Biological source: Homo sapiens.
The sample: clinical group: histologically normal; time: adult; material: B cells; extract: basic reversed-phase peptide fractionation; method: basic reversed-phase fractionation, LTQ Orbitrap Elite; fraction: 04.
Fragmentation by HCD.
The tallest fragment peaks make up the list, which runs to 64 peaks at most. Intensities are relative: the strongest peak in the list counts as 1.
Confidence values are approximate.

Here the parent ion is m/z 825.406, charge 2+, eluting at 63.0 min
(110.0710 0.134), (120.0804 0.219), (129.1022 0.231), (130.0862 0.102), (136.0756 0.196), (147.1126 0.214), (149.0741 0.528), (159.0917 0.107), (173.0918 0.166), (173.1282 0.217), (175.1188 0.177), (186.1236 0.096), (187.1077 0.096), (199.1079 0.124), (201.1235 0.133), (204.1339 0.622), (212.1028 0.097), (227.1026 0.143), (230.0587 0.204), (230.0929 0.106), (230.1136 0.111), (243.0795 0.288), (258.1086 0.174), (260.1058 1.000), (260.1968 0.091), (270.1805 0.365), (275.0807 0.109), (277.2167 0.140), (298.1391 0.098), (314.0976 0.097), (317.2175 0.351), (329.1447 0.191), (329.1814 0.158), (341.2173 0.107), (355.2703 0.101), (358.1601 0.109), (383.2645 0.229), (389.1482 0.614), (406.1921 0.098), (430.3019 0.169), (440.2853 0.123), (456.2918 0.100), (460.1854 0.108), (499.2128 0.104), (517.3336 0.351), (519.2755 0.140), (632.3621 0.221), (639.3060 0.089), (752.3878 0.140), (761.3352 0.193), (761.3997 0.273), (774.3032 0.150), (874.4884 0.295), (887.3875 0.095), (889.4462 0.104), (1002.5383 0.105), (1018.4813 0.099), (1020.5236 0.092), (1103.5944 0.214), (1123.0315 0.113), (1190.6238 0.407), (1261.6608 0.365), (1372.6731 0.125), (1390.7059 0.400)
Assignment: MQEASTQLEDSLLGK
Estimated confidence: 99%
Alternative assignments: none close
Modified residues: none
Elemental formula: C68H116N18O27S
Matched intensity: 58%
Source protein: Rho GTPase-activating protein 17 (ARHGAP17, Q68EM7)
Residues: 78-92
Peak identities: 147.1126 [y1] | 204.1339 [y2] | 317.2175 [y3] | 430.3019 [y4] | 517.3336 [y5] | 632.3621 [y6] | 761.3997 [y7] | 874.4884 [y8] | 1002.5383 [y9] | 1103.5944 [y10] | 1190.6238 [y11] | 1261.6608 [y12] | 1390.7059 [y13] | 260.1058 [b2] | 389.1482 [b3] | 460.1854 [b4] | 129.1022 [y1-H2O] | 130.0862 [y1-NH3] | 186.1236 [y2-H2O] | 187.1077 [y2-NH3] | 243.0795 [b2-NH3] | 173.1282 [internal SL-CO] | 201.1235 [internal SL] | 212.1028 [internal TQ-H2O] | 230.1136 [internal TQ] | 258.1086 [internal QE] | 329.1447 [internal QEA] | 358.1601 [internal LED]